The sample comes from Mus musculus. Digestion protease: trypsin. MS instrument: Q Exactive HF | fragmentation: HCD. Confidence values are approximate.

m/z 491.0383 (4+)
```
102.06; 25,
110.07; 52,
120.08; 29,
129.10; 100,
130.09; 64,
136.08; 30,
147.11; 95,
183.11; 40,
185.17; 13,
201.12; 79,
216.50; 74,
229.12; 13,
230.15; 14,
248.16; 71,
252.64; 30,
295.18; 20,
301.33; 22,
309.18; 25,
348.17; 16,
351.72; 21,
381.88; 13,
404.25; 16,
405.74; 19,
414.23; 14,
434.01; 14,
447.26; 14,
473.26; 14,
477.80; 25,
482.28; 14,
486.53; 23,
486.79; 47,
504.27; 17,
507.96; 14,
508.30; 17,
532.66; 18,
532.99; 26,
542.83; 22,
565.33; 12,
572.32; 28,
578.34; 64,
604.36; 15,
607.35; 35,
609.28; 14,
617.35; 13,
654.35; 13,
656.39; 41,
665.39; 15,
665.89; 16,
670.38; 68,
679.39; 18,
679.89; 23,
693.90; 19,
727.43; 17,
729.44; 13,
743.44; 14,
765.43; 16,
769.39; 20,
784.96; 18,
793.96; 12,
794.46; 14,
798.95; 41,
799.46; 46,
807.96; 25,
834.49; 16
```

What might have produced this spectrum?
EVHRLIEGRAPVISGVTK (near certain, 99%)

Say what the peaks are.
- a1+, 102.06
- immonium H, 110.07
- y1-H2O+, 129.10
- y1-NH3+, 130.09
- y1+, 147.11
- a2+, 201.12
- b2+, 229.12
- y2-H2O+, 230.15
- y2+, 248.16
- b4-H2O++, 252.64
- b5-H2O++, 309.18
- b3-H2O+, 348.17
- y4+, 404.25
- y16++++, 434.01
- p-H2O++++, 486.53
- p-NH3++++, 486.79
- b4-H2O+, 504.27
- y15+++, 532.66
- y15+++ 13C, 532.99
- y11++, 542.83
- b10-H2O++, 572.32
- y16+++, 578.34
- y12++, 607.35
- b5-H2O+, 617.35
- b12-H2O++, 670.38
- b12++, 679.39
- b12++ 13C, 679.89
- b15-H2O++, 798.95
- b15-H2O++ 13C, 799.46
- b15++, 807.96